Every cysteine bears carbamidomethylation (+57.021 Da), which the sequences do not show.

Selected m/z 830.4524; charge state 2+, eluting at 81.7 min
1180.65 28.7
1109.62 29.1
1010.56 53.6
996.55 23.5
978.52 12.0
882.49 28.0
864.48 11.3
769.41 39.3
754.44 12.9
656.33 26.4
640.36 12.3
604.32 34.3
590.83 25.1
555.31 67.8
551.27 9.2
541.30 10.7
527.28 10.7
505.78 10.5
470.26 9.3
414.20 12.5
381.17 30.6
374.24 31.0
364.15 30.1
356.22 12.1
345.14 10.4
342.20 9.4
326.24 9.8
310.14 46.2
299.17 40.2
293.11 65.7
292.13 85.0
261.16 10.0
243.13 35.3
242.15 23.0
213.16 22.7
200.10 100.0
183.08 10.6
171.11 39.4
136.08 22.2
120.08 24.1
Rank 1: LEIGQDLIQVAVAQY
Confidence: 99%
PTMs: none
Theoretical neutral mass: 1658.8879 Da
Error: +1.4 ppm
Intensity explained: 71%
Cleavages seen: 11 of 14
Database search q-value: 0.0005
Protein: Collagen alpha-3(VI) chain (COL6A3, P12111)
Position in protein: 475-489
Neutral mass: 1658.890 Da
Cleavage: one end was not made by the enzyme
Fragment assignments: Imm-Y = 136.08, IG internal = 171.11, AQ internal = 200.10, IQ internal = 242.15, b2 = 243.13, y2-H2O = 292.13, y2-NH3 = 293.11, IGQ internal = 299.17, y2 = 310.14, DLI internal = 342.20, b3 = 356.22, y3-NH3 = 364.15, y3 = 381.17, IGQD internal = 414.20, QDLI internal = 470.26, b5 = 541.30, y5 = 551.27, b6 = 656.33, b7 = 769.41, b8-H2O = 864.48, b8 = 882.49, b9 = 1010.56, b10 = 1109.62, b11 = 1180.65

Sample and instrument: The sample was prepared from Homo sapiens. Experimental condition: material: nasal mucosa tissue; clinical group: chronic rhinosinusitis. The peptides come from proteins digested with trypsin. Precursors were fragmented using HCD; instrument: Q Exactive HF.